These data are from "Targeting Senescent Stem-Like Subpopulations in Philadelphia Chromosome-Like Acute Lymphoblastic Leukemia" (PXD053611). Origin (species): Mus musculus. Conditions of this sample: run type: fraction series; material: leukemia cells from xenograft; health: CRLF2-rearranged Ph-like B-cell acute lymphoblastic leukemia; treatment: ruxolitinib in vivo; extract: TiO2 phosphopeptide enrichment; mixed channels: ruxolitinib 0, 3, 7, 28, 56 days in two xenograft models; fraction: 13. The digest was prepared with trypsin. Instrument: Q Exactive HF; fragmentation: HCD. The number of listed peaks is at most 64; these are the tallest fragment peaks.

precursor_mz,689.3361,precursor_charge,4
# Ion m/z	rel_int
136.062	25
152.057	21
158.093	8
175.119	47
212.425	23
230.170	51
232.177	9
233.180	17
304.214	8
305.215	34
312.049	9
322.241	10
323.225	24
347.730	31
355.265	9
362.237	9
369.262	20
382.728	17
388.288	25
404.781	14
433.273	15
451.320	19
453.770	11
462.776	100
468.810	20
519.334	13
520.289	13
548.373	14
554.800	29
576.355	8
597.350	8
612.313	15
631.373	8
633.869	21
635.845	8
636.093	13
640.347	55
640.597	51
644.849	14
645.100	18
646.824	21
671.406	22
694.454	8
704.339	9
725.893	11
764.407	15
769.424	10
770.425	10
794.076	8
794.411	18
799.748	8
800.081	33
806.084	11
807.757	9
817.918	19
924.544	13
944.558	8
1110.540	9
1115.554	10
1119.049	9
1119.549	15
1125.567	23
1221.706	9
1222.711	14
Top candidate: [TMTpro]-K[TMTpro]AQTNDS[Phospho]DS[Phospho]DTESK[TMTpro]R
Confidence: firm
Runners-up: -
Mods: a TMTpro tag on the N-terminus, a TMTpro tag on K1, phosphorylation on S7, phosphorylation on S9 and a TMTpro tag on K14 | Matched intensity: 36% | Bond coverage: 11 of 14 | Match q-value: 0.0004 | Protein: Chromodomain-helicase-DNA-binding protein 2 (Chd2, E9PZM4) | Residues: 1079-1093 | Observed mass: 2753.315 Da
Annotation:
ion	m/z
y5²⁺	462.776
y1	175.119
intact tag	305.215
y3²⁺	347.730
y7-H3PO4²⁺	554.800
b6²⁺	633.869
b1²⁺	369.262
b3²⁺	468.810
y8-H3PO4²⁺	612.313
b2²⁺	404.781
y5	924.544
b4²⁺	519.334
y6²⁺	520.289
y5-H2O²⁺	453.770
b8-H3PO4²⁺	725.893
b5²⁺	576.355
y1-NH3	158.093
y3	694.454
y2²⁺	304.214